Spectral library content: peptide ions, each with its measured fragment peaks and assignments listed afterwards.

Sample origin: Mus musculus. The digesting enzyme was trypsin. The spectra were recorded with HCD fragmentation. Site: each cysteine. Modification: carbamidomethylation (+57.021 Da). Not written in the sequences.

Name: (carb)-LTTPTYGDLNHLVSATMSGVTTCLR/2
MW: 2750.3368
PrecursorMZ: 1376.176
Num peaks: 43
154.123 8
157.098 8 b1
171.150 23
175.119 10 y1
185.129 5
199.108 6 int. TP
240.135 23 b2-H2O
258.146 7 b2
313.187 5
341.183 22 b3-H2O
409.768 6
448.235 8 y3
534.221 20 int. PTYGD
549.281 6 y4
551.323 7
622.356 9
623.355 16
650.328 34 y5
702.347 6 b6-H2O
806.416 7 y7
893.458 16 y8
898.408 8
1017.011 7
1024.493 18 y9
1125.541 40 y10
1188.572 14 y22-NH3(2+)
1196.579 34 y11
1197.583 74
1213.588 9
1256.598 9 b11
1283.611 100 y12
1298.636 25
1333.797 8
1354.669 20
1355.180 59
1367.668 21 parent-NH3(2+)
1382.683 67 y13
1425.734 11
1468.744 17 b13
1495.766 48 y14
1632.823 27 y15
1746.864 7 y16
2031.986 14 y19
Probability: 85%